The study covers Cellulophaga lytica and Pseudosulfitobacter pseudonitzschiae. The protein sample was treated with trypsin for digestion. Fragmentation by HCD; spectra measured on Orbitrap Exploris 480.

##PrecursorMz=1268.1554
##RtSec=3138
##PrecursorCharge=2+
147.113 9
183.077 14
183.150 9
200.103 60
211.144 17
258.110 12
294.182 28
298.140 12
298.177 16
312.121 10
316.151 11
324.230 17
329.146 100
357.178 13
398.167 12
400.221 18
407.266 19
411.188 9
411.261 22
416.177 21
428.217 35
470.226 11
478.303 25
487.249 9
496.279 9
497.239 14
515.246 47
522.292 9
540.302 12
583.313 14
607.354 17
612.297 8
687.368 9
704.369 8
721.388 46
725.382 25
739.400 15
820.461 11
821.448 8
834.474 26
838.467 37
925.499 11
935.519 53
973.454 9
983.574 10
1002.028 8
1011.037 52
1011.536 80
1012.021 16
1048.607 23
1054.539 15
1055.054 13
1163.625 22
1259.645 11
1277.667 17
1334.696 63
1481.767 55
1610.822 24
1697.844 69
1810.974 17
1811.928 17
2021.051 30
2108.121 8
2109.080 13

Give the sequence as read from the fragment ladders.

Precursor record: m/z 1268.1554 | charge 2+ | neutral mass 2534.296 Da.

y ions in order from the C-terminus, measured from water plus a proton (19.018):
y1 147.113: +128.095 = K
y2 294.182: +147.069 = F
y3 407.266: +113.084 = L/I
y4 478.303: +71.037 = A
y5 607.354: +129.051 = E
y6 721.388: +114.034 = N
y7 834.474: +113.086 = L/I
y8 935.519: +101.045 = T
y9 1048.607: +113.088 = L/I
y10 1163.625: +115.018 = D
y11 1277.667: +114.042 = N
y12 1334.696: +57.029 = G
y13 1481.767: +147.071 = F
y14 1610.822: +129.055 = E
y15 1697.844: +87.022 = S
y? 2021.051: +323.207 = an unassigned stretch
Last y ion to MH+: 514.25 = an unassigned stretch

b series from the N-terminal end, starting value H+ (1.007):
b2 200.103: +199.096 = a gap (could be A + Q, in either order)
b3 329.146: +129.043 = E
b4 428.217: +99.071 = V
b5 515.246: +87.029 = S
b6 612.297: +97.051 = P
b7 725.382: +113.085 = L/I
b8 838.467: +113.085 = L/I
b9 925.499: +87.032 = S
b10 1054.539: +129.040 = E

Reading, N- to C-terminus: (199.096 Da)EVSPLLSEFGNDLTLNEALFK (unresolved stretches are given as masses). Mass does not tell L from I, so L stands for either.

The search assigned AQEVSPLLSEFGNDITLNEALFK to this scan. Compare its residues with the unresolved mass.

The gap of 199.096 is AQ, calculated 199.096.
Peptide mass: 2534.290 Da (calculated).

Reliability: 0.99
Peak annotations: 329.146 b3+; 1011.536 y18++ isotope; 1697.844 y15+; 1334.696 y12+; 200.103 b2+; 1481.767 y13+; 935.519 y8+; 1011.037 y18++; 515.246 b5+; 721.388 y6+; 838.467 b8+; 428.217 b4+; 2021.051 y18+; 294.182 y2+; 834.474 y7+; 478.303 y4+; 725.382 b7+; 1610.822 y14+; 1048.607 y9+; 411.261 int. SPLL; 1163.625 y10+; 407.266 y3+; 400.221 a4+; 324.230 int. PLL; 607.354 y5+; 1277.667 y11+; 211.144 int. PL; 298.177 int. SPL; 1054.539 b10+; 183.077 b2-NH3+; 497.239 b5-H2O+; 357.178 int. QEV; 540.302 int. PLLSE; 258.110 int. QE; 298.140 int. EVS-H2O; 1259.645 precursor-NH3++; 925.499 b9+; 316.151 int. EVS; 820.461 b8-H2O+; 312.121 b3-NH3+; 487.249 a5+; 147.113 y1+; 411.188 b4-NH3+; 687.368 int. PLLSEF; 183.150 int. PL-CO; 1002.028 y18-H2O++; 612.297 b6+; 821.448 b8-NH3+; 704.369 y6-NH3+